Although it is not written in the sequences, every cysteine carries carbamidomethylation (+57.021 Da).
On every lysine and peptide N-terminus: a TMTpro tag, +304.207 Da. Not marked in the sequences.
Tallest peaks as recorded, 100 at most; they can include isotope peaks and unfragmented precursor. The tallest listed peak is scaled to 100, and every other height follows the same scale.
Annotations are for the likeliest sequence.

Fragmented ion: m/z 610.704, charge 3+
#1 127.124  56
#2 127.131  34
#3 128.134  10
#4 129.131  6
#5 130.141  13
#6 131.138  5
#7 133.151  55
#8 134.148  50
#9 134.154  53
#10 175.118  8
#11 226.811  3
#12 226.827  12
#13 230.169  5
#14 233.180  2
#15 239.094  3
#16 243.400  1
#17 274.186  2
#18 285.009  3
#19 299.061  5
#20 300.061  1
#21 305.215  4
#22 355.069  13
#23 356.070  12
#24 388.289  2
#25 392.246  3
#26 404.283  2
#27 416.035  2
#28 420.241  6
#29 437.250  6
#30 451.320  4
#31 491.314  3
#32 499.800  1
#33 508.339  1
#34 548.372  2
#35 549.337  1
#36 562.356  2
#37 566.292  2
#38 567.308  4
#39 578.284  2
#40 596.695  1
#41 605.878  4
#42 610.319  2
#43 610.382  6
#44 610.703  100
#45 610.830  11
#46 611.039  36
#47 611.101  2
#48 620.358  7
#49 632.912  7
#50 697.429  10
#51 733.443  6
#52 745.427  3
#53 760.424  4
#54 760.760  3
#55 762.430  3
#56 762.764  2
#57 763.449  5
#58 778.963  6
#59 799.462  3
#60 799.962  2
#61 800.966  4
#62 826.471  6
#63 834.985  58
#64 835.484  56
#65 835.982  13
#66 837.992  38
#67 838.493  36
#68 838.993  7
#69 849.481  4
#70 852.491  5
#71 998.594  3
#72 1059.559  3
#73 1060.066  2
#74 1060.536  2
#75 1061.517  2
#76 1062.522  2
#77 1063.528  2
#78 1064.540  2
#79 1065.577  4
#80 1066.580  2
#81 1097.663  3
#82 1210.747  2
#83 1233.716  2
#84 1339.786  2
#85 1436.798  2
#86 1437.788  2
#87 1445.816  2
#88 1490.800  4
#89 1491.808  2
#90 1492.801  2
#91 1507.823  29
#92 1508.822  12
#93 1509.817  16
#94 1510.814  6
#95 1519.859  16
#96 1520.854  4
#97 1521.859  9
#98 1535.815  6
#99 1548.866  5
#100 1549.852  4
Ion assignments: 610.703 (precursor+++), 127.124 (tag reporter), 133.151 (tag reporter), 134.154 (tag reporter), 134.148 (tag reporter), 611.039 (precursor+++ isotope), 127.131 (tag reporter), 130.141 (tag reporter), 128.134 (tag reporter), 697.429 (b7++), 175.118 (y1), 620.358 (b3), 632.912 (b6++), 129.131 (tag reporter), 733.443 (b4), 437.250 (y3), 778.963 (b8++), 131.138 (tag reporter), 305.215 (intact tag), 605.878 (y7++), 1097.663 (y6), 998.594 (y5), 392.246 (b1), 491.314 (b2), 1339.786 (y8), 566.292 (y4), 274.186 (y2), 1210.747 (y7), 499.800 (y5++), 549.337 (y6++)
Putative IDs: {"SVELVKEYVR": "99%"}
Intensity explained: 50% | Backbone bonds with an ion: 9 of 9 | Order taken from the database: none

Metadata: Proteolytic enzyme: trypsin. Instrument = Orbitrap Fusion Lumos.